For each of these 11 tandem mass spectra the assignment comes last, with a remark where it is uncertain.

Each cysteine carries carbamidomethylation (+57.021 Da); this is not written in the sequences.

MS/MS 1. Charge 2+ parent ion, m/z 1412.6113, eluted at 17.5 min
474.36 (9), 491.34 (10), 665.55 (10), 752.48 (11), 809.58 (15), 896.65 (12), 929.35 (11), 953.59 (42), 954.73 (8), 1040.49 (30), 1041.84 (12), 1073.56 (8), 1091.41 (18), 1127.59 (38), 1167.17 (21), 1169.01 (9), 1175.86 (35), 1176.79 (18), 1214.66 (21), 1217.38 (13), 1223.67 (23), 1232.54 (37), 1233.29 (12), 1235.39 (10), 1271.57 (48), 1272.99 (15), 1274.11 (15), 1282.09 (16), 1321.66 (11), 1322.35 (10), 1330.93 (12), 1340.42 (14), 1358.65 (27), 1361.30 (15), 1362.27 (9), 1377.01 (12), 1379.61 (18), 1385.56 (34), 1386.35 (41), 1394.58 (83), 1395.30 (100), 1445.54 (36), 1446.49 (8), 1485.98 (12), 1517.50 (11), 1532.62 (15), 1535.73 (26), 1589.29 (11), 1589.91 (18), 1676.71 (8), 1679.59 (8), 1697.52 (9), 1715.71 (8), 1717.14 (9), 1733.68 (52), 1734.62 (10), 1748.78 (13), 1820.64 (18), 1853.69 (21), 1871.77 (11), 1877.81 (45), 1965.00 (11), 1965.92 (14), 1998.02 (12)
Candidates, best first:
* TCVLQGGSGSGSGSGSSSGSSSGSGSSSSGTVK (0.99)
Calculated mass: 2823.2061 Da
Observed mass: 2823.208 Da
Fragment assignments:
1733.68 → y21
1271.57 → y15
1877.81 → y23
953.59 → y11
1127.59 → y13
1232.54 → y30^2
1445.54 → y17
1175.86 → y29^2
1040.49 → y12
1358.65 → y16
1535.73 → b18-H2O
1214.66 → y14
1853.69 → b22-H2O
1167.17 → y29-H2O^2
1589.91 → y19
1820.64 → y22
1091.41 → b12
1379.61 → b16
1282.09 → y31^2
1532.62 → y18
809.58 → y9
1965.92 → y24 iso1
1217.38 → b14-H2O
896.65 → y10
929.35 → b10-H2O
1965.00 → y24
1871.77 → b22
752.48 → y8
1235.39 → b14
491.34 → y5
665.55 → y7
1734.62 → y21 iso1
1697.52 → b20
474.36 → b4 or y5-NH3
1446.49 → y17 iso1
1073.56 → b12-H2O
1679.59 → b20-H2O
954.73 → y11 iso1
1715.71 → y21-H2O
1676.71 → y20

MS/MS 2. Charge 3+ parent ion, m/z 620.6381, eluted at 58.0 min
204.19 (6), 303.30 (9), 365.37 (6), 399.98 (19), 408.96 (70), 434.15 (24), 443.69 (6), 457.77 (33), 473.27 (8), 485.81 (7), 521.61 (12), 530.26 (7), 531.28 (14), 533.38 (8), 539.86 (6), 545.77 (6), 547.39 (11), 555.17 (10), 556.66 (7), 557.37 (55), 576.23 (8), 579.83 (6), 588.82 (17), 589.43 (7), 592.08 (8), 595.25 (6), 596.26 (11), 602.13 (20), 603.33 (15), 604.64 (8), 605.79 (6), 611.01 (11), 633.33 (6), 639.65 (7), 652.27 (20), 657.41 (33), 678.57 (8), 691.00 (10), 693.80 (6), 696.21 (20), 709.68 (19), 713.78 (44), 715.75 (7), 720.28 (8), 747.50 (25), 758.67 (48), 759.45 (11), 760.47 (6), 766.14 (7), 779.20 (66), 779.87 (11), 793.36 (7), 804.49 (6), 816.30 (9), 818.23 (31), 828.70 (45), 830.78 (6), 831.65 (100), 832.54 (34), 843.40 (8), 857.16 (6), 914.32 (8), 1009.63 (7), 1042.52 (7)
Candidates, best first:
* M(ox)LASNYFAQAEALMVGK (0.90)
Calculated mass: 1858.8957 Da
Observed mass: 1858.892 Da
Fragment assignments:
779.20 → b14^2
557.37 → b10^2
828.70 → b15^2
713.78 → b13^2
657.41 → b12^2
457.77 → b8^2
818.23 → y8
747.50 → y7
434.15 → y4
696.21 → b6
521.61 → b9^2
547.39 → y5
303.30 → y3
914.32 → b8
843.40 → b7
1042.52 → b9
530.26 → y5-NH3
204.19 → y2

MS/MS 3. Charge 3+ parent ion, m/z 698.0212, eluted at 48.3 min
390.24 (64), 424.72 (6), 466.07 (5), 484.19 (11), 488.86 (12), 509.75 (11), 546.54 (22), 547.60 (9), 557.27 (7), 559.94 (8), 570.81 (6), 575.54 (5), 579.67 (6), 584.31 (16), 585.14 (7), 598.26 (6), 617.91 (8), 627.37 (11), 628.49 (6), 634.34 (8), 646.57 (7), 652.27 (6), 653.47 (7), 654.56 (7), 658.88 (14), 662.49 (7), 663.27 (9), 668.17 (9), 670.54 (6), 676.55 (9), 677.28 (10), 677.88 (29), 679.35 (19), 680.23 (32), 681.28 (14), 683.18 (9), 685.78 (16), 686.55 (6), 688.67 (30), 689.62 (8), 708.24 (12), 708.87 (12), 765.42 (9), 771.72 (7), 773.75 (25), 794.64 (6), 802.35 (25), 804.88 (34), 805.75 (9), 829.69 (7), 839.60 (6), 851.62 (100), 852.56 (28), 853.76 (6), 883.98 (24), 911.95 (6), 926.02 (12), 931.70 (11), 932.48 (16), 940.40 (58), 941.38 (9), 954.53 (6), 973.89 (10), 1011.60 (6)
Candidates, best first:
* VIISAPSADAPMYVMGVNEK (0.90)
Calculated mass: 2091.0380 Da
Observed mass: 2091.042 Da
Fragment assignments:
851.62 → b17^2
390.24 → y3
940.40 → y18^2
804.88 → y15^2
773.75 → b15^2
802.35 → b16^2
883.98 → y17^2
584.31 → y10^2
658.88 → b13^2
708.24 → b14^2
484.19 → b5
677.28 → y6 or y12^2
973.89 → b19^2
668.17 → b7 or y12-H2O^2

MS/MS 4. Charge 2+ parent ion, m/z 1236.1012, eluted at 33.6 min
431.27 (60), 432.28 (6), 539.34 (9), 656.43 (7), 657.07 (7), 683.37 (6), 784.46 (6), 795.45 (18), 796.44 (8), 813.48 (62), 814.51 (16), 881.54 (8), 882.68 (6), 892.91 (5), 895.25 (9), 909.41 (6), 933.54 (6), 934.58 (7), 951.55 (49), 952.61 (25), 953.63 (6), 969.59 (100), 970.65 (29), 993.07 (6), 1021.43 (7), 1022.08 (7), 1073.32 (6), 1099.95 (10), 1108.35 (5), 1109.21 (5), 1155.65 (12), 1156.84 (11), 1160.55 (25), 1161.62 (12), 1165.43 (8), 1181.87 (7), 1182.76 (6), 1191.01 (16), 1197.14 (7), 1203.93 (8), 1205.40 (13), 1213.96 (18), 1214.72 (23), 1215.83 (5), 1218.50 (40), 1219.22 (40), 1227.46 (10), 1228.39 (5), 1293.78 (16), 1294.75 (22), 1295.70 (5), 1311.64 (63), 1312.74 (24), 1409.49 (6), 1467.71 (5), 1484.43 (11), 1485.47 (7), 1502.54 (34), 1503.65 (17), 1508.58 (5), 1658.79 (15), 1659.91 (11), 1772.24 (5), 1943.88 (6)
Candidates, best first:
* AALSSGPVTTCDINDRPLGDANAR (0.90)
Calculated mass: 2470.1870 Da
Observed mass: 2470.188 Da
Fragment assignments:
969.59 → y9
1311.64 → y12
813.48 → y8
431.27 → y4
951.55 → y9-H2O
1502.54 → b15
970.65 → y9 iso1
952.61 → y9-H2O iso1
1160.55 → b12
1312.74 → y12 iso1
1294.75 → y12-NH3
795.45 → y8-H2O
1503.65 → b15 iso1
1293.78 → y12-H2O
814.51 → y8 iso1
1658.79 → b16
1161.62 → b12 iso1
1659.91 → b16 iso1
895.25 → y16^2
656.43 → y12^2
993.07 → y18^2
432.28 → y4 iso1
784.46 → b9
683.37 → b8
1295.70 → y12-NH3 iso1

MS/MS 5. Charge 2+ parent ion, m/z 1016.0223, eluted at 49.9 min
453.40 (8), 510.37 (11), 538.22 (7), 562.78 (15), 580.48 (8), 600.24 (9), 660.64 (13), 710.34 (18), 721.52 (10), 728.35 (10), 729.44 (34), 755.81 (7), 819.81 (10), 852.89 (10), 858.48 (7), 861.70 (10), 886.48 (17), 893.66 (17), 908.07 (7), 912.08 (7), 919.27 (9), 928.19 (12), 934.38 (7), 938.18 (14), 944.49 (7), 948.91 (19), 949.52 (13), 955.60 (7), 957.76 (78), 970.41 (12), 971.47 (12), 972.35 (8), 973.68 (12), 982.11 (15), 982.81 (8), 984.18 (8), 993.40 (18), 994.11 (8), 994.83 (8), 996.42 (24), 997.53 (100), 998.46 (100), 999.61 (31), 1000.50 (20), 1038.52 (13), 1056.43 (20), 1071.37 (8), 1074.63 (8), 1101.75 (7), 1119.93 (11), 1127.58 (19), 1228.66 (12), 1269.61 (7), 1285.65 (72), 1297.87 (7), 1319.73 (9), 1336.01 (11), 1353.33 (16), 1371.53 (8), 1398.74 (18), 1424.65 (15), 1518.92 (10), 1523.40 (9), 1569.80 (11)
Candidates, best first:
* GSTESGNLGTLGPSIATALER (0.90)
Calculated mass: 2030.0280 Da
Observed mass: 2030.030 Da
Fragment assignments:
997.53 → y10-NH3
1285.65 → y13
1056.43 → b12-H2O
1127.58 → y11
1398.74 → y14
893.66 → y18^2
1424.65 → b16-H2O
1228.66 → y12
1569.80 → y16
728.35 → b8-H2O
1371.53 → b15
944.49 → y19^2

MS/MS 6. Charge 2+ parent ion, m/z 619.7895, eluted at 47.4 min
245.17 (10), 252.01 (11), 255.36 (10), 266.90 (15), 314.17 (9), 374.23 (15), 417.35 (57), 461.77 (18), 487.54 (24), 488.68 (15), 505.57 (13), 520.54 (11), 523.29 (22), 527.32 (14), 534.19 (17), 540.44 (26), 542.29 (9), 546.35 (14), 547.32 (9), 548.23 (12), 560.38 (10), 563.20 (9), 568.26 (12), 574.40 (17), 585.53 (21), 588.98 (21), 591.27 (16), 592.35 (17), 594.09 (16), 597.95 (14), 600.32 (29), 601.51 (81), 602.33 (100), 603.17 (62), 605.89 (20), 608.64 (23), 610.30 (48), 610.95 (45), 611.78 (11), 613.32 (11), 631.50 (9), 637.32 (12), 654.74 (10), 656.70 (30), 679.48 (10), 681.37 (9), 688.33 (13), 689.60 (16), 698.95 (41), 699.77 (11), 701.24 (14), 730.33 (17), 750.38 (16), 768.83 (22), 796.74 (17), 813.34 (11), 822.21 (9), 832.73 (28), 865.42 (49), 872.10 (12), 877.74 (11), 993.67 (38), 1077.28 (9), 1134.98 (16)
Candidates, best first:
* NMQDLVEDFK (0.85)
* other (0.15)
Calculated mass: 1237.5649 Da
Observed mass: 1237.564 Da
Fragment assignments:
602.33 → b5
865.42 → y7
610.30 → precursor-H2O^2
993.67 → y8
750.38 → y6
374.23 → b3
701.24 → b6
637.32 → y5
813.34 → b7-NH3

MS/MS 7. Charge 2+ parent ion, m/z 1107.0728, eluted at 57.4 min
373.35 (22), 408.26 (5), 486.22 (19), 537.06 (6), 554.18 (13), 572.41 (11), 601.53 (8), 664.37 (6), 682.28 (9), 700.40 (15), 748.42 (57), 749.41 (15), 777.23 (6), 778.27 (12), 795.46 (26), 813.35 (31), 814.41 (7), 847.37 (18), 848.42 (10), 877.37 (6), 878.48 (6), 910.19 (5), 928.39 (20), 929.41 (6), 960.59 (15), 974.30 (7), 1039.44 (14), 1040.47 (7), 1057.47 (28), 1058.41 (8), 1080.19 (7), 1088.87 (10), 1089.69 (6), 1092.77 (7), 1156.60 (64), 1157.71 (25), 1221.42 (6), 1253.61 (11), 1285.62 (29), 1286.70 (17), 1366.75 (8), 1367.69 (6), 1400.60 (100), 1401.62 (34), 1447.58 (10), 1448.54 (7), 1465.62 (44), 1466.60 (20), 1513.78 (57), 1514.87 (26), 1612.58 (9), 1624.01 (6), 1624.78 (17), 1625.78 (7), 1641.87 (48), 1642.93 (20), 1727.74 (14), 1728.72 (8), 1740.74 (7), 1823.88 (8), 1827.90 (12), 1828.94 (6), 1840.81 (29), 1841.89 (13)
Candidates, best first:
* GAGAESVQIDEPVLVFDLPEK (0.99)
Calculated mass: 2212.1263 Da
Observed mass: 2212.131 Da
Fragment assignments:
1400.60 → y12
1156.60 → y10
1513.78 → y13
748.42 → y6
1641.87 → y14
1465.62 → b15
1401.62 → y12 iso1
813.35 → b9
1840.81 → b18
1285.62 → y11
1057.47 → b11
795.46 → b9-H2O
1514.87 → y13 iso1
1157.71 → y10 iso1
373.35 → y3
1466.60 → b15 iso1
1642.93 → y14 iso1
928.39 → b10
486.22 → y4
847.37 → y7
1624.78 → y14-NH3
1286.70 → y11 iso1
700.40 → b8
749.41 → y6 iso1
960.59 → y8
1727.74 → b17
1039.44 → b11-H2O
554.18 → b7-H2O
1841.89 → b18 iso1
1827.90 → y16
572.41 → b7
1253.61 → b13
848.42 → y7 iso1
682.28 → b8-H2O
1366.75 → b14
1728.72 → b17 iso1
1058.41 → b11 iso1
1823.88 → b18-NH3
1625.78 → y14-NH3 iso1
1740.74 → y15
814.41 → b9 iso1
1367.69 → b14 iso1
929.41 → b10 iso1
1828.94 → y16 iso1

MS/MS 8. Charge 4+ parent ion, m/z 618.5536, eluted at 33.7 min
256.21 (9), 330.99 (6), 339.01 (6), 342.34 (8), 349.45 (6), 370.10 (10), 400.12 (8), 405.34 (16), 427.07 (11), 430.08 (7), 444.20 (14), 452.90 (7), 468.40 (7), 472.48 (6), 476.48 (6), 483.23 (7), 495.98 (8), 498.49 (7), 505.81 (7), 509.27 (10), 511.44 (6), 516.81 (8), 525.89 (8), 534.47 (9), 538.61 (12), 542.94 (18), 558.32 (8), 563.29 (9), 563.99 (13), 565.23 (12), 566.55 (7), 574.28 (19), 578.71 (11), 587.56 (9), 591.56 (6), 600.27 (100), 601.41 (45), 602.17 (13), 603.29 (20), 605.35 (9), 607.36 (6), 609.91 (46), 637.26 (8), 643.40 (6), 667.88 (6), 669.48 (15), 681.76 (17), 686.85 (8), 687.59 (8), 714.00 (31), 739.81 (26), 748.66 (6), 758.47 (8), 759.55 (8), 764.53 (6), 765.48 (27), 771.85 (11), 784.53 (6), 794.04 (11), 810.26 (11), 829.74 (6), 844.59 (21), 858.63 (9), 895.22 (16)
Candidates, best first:
* AALSSGPVTTCDINDRPLGDANAR (0.90)
Calculated mass: 2470.1870 Da
Observed mass: 2470.185 Da
Fragment assignments:
600.27 → y11^2
714.00 → y13^2
844.59 → y15^2
603.29 → y6
542.94 → y10^2
895.22 → y16^2
794.04 → y14^2
256.21 → b3
637.26 → b13^2
784.53 → b9

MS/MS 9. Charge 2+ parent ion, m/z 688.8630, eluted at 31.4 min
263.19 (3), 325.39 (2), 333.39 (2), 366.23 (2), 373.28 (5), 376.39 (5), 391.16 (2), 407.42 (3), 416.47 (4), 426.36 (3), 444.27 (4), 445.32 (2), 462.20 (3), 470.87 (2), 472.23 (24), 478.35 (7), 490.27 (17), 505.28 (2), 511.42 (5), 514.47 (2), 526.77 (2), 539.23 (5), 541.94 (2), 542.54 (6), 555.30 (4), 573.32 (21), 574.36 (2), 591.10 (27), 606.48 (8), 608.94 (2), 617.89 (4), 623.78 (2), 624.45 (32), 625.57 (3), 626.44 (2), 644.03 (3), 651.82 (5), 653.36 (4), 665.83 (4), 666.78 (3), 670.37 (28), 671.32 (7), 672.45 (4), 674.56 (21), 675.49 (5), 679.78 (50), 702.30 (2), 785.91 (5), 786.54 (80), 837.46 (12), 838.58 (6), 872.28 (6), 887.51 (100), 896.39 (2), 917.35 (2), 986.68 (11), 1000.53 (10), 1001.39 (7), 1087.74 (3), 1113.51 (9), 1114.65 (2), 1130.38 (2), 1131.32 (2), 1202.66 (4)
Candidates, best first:
* AAFTVTPGSEQIR (0.98)
Calculated mass: 1375.7096 Da
Observed mass: 1375.711 Da
Fragment assignments:
887.51 → y8
786.54 → y7
679.78 → precursor-H2O^2
670.37 → b7-H2O
591.10 → b6
472.23 → b5-H2O
573.32 → b6-H2O
490.27 → b5
986.68 → y9
373.28 → b4-H2O
1202.66 → b12
617.89 → y11^2
653.36 → y12^2
416.47 → y3
444.27 → y8^2
1087.74 → y10
462.20 → a5
574.36 → b6-H2O iso1

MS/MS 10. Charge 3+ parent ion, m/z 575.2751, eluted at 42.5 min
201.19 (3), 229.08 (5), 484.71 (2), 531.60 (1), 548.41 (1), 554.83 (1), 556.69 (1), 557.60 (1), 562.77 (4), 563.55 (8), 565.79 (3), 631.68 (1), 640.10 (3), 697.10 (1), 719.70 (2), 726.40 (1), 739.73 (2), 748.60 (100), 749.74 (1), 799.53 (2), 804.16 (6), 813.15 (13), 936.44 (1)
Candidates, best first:
* GMGSIDAM(ox)QDKKAGGGGK (0.25)
* GM(ox)GSIDAMQDKKAGGGGK (0.25)
* other (0.50)
Localization is not certain.
Observed mass: 1722.803 Da
Fragment assignments for the leading candidate:
229.08 → b3-NH3
739.73 → y15^2

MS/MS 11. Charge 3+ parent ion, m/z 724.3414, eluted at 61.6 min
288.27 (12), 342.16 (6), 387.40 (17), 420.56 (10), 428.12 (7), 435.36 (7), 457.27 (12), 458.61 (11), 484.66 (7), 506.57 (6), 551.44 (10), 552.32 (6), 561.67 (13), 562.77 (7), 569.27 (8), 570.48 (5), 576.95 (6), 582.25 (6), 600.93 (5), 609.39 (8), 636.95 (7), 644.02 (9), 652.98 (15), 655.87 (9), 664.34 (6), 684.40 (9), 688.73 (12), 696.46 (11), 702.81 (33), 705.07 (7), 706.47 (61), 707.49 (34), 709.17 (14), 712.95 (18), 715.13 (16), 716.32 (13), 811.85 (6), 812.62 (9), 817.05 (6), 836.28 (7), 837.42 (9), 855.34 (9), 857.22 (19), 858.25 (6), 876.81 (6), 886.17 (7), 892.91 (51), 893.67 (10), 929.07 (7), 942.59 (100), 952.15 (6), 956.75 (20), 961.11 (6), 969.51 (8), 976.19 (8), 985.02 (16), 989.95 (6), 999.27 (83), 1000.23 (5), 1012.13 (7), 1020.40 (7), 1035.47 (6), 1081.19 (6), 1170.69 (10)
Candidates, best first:
* HECVEEAILCDIDEAVIR (0.85)
* other (0.15)
Calculated mass: 2170.0035 Da
Observed mass: 2170.002 Da
Fragment assignments:
942.59 → b16^2
999.27 → b17^2
892.91 → b15^2
702.81 → y6
387.40 → y3
288.27 → y2
458.61 → y4
837.42 → b7-H2O
855.34 → b7

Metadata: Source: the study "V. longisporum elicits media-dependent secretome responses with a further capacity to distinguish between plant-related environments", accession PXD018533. Organism: Verticillium longisporum. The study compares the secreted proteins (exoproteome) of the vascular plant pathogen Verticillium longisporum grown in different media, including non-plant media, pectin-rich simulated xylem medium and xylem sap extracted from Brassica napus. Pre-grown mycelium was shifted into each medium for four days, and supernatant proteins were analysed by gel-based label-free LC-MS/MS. Experimental condition: strain: Vl43; material: culture supernatant (exoproteome); medium: simulated xylem medium; time: 4 days in test medium after 4 days pre-culture. The peptides come from proteins digested with trypsin. Mass spectrometer LTQ Orbitrap Velos, fragmentation CID. The fragment scans are low resolution (about ±0.5 m/z).